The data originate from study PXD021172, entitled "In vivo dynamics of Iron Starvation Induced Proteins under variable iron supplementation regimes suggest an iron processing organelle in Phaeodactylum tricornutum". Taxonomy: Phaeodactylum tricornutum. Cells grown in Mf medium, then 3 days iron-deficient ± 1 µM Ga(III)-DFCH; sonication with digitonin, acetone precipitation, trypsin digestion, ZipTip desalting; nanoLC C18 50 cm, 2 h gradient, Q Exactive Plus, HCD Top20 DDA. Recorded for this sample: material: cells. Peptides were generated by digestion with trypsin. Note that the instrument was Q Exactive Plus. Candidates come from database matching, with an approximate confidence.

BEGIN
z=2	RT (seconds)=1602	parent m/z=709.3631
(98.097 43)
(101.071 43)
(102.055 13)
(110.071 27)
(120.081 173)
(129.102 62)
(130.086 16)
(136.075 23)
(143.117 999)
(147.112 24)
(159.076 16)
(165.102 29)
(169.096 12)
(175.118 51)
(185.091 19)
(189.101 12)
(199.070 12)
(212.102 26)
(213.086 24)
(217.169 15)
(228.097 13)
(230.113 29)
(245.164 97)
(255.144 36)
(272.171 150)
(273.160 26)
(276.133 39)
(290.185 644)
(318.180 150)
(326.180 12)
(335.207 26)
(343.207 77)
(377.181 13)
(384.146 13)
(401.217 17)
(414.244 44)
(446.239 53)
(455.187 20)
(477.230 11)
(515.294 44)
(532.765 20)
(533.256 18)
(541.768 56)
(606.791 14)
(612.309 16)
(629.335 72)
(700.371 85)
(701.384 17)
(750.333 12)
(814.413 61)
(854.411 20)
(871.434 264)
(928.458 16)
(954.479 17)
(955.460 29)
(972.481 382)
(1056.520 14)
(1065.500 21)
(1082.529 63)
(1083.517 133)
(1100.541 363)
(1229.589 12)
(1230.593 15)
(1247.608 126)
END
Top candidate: [Carbamidomethyl]-LFQTGNANTAAPR [likely, 80%]
Assignments: {"101.071": "immonium Q", "120.081": "immonium F", "143.117": "a1", "159.076": "internal TG", "169.096": "internal AP", "175.118": "y1", "212.102": "internal QT-H2O", "230.113": "internal QT", "255.144": "y2-NH3", "272.171": "y2", "276.133": "internal FQ", "290.185": "a2", "318.180": "b2", "326.180": "y3-NH3", "343.207": "y3", "377.181": "internal FQT", "414.244": "y4", "446.239": "b3", "515.294": "y5", "541.768": "y11-H2O++", "612.309": "y6-NH3", "629.335": "y6", "700.371": "y7", "814.413": "y8", "854.411": "y9-NH3", "871.434": "y9", "954.479": "y10-H2O", "955.460": "y10-NH3", "972.481": "y10", "1082.529": "y11-H2O", "1083.517": "y11-NH3", "1100.541": "y11", "1229.589": "y12-H2O", "1230.593": "y12-H2O 13C", "1247.608": "y12"}